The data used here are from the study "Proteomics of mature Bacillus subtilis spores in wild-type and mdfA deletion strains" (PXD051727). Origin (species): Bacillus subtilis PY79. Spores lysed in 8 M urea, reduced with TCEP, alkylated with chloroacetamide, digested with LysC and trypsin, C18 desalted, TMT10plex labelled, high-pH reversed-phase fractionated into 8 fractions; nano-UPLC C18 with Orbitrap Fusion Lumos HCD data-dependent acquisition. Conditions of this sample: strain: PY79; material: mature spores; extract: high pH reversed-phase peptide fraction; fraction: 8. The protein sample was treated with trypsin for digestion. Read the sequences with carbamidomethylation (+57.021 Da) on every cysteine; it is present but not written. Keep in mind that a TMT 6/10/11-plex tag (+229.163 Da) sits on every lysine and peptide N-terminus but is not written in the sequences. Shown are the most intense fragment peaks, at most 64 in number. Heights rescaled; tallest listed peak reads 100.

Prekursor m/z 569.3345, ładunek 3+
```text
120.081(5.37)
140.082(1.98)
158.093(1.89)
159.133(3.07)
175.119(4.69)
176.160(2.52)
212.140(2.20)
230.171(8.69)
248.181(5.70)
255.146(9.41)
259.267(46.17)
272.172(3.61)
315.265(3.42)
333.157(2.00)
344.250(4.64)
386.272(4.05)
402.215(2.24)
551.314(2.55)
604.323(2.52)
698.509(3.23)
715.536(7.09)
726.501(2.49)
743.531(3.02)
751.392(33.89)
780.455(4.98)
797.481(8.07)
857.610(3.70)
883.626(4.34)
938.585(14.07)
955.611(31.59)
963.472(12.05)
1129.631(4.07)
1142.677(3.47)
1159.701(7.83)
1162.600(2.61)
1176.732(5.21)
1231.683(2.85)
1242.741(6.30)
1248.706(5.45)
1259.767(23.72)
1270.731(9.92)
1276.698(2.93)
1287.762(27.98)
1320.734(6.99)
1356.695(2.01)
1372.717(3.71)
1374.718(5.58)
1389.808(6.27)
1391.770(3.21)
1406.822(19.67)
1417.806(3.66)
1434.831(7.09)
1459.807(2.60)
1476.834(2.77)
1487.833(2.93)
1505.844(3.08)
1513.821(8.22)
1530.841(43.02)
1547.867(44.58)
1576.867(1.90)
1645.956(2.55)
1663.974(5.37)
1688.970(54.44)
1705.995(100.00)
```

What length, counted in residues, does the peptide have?
10 residues long.

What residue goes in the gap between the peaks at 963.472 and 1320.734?
The match is lysine (K) with a TMT 6/10/11-plex tag: gap 357.262, residue mass 357.258.

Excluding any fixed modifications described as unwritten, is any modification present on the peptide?
No, none to report.

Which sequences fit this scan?
RKPDFGQFPR
Estimated probability: 0.99

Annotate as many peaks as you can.
120.081 (imm F); 158.093 (y1-NH3); 175.119 (y1); 230.171 (cleaved tag); 255.146 (y2-NH3); 272.172 (y2); 333.157 (internal-FGQ); 386.272 (b1); 402.215 (y3-NH3); 604.323 (y5); 715.536 (a2); 726.501 (b2-NH3); 743.531 (b2); 751.392 (y6); 938.585 (b4-NH3); 955.611 (b4); 963.472 (y8); 1142.677 (b6-NH3); 1159.701 (b6); 1259.767 (a7); 1270.731 (b7-NH3); 1287.762 (b7); 1320.734 (y9); 1417.806 (b8-NH3); 1434.831 (b8); 1705.995 (parent)

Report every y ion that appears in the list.
y1, y2, y5, y6, y8 and y9.